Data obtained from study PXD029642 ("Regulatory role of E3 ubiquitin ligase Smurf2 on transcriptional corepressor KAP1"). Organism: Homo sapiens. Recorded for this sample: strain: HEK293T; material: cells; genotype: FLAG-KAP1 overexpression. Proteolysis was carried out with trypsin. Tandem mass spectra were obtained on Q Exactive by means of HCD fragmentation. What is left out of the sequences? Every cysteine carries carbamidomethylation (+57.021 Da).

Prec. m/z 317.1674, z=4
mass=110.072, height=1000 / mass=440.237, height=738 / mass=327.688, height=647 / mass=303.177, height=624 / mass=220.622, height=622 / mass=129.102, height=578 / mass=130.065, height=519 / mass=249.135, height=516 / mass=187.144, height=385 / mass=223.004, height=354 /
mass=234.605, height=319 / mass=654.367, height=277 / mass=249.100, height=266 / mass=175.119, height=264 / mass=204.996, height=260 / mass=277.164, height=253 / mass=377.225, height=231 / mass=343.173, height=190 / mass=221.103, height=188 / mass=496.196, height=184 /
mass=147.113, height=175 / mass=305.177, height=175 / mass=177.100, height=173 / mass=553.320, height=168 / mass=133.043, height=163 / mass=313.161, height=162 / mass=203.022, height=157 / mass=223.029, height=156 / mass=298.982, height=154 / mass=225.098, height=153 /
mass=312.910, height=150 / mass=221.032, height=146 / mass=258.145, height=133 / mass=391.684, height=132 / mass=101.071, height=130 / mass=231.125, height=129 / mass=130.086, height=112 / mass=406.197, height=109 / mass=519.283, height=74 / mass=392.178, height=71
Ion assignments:
- y1, 175.119
- y2, 303.177
- y3, 440.237
- y3^2, 220.622
- y4, 553.320
- y4^2, 277.164
- y5, 654.367
- y5^2, 327.688
- y6^2, 377.225
- b3^2, 177.100
- b2-17, 249.135
- b4-17, 496.196
- precursor-17^4, 312.910
- int HS, 225.098
- immonium Q, 101.071
- immonium H, 110.072
- immonium C(cam), 133.043
- precursor-17^4 isotope, 313.161
Match: KHSCVTLHQR, 99%
Mods: only the fixed ones | Theoretical neutral mass: 1264.6459 Da | Share of listed intensity explained: 57% | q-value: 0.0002 | Protein's organism: Homo sapiens | Order not shown by the fragments: K1-S3